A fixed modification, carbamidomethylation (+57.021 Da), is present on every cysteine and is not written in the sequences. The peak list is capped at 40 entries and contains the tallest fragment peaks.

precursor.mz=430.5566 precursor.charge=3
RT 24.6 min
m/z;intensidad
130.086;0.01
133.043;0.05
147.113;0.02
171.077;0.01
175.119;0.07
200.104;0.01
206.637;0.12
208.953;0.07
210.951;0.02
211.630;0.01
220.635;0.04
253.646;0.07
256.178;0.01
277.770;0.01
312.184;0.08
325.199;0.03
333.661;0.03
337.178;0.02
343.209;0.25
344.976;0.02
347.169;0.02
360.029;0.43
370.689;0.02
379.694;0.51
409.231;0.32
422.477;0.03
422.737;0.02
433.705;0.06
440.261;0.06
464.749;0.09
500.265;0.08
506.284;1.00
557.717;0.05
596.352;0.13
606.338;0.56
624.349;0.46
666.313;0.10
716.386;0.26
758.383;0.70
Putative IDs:
- RVSPPSCPPHR (99%)
Modifications: only the fixed ones
Precursor error: +1.6 ppm
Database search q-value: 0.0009
Protein's organism: Homo sapiens
Neutral mass: 1288.648 Da
Order taken from the database: R1-V2, P5-S6, P9-H10
Matched peaks: 133.043 imm C(cam) | 175.119 y1 | 211.630 b4-H2O++ | 220.635 b4++ | 253.646 y4++ | 256.178 b2 | 325.199 b3-H2O | 333.661 y5++ | 343.209 b3 | 409.231 y3 | 440.261 b4 | 506.284 y4 | 596.352 a6 | 606.338 b6-H2O | 624.349 b6 | 666.313 y5

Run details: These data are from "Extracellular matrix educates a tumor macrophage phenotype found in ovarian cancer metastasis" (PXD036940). Organism: Homo sapiens. Recorded for this sample: clinical group: ovarian cancer metastasis; extract: ECM enrichment, urea solubilization, trypsin digest. The enzyme used for digestion was trypsin. Acquired on Q Exactive.